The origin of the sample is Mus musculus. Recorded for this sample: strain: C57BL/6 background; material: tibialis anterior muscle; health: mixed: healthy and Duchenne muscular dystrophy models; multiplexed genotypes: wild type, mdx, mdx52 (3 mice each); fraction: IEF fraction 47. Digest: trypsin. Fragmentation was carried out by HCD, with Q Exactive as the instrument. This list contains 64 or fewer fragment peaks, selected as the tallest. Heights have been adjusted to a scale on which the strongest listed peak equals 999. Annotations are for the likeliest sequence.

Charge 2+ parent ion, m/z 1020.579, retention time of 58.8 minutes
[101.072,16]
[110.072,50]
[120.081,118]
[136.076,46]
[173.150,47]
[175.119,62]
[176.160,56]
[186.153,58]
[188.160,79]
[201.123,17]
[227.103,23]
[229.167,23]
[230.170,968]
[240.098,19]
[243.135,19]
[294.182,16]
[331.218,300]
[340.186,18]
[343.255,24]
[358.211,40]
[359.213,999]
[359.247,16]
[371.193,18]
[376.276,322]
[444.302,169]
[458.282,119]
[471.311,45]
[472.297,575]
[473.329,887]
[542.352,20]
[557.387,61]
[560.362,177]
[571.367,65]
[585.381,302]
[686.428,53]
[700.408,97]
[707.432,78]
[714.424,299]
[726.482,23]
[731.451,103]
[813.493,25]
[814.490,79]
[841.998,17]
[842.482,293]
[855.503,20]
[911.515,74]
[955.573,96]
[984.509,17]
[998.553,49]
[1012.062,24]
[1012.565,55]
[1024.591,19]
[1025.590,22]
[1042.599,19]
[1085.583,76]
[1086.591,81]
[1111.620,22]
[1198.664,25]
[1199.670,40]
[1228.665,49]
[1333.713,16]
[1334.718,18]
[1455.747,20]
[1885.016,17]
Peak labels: y(1) +K(tmt) 376.28, y(2) +P 473.33, y(3) +S 560.36, y(4) +F 707.43, y(6) +GF 911.52, y(7) +S 998.55, y(8) +S 1085.58, y(9) +L 1198.66, b(1) +(tmt)-Q(deam) 359.21, b(2) +I 472.30, b(3) +I 585.38, b(4) +E 714.42, b(5) +Q 842.48, b(6) +L 955.57, b(7) +S 1042.60, b(10) +SGF 1333.71, y(1)-NH3 359.25, y(3)-H2O 542.35, b(7)-H2O 1024.59, b(8)-H2O 1111.62, a(1) 331.22, a(2) 444.30, a(3) 557.39, a(4) 686.43, a(5) 814.49, p-NH3 2+ 1012.06, int. LS 201.12, int. IE 243.14, int. IEQ 371.19, Imm-Q 101.07, Imm-F 120.08, cleaved tag 230.17, p-NH3 2+ iso1 1012.57, b(7)-H2O iso1 1025.59, y(8) iso1 1086.59, b(10) iso1 1334.72
Call: (tmt)-Q(deam)IIEQLSSGFFSPK(tmt) (99%)
Elemental formula: C89[13C]8H152N18[15N]2O27
Monoisotopic mass: 2039.1345 Da
Matched intensity: 84%
Cleavages seen: 12 of 13
Neutral mass: 2039.143 Da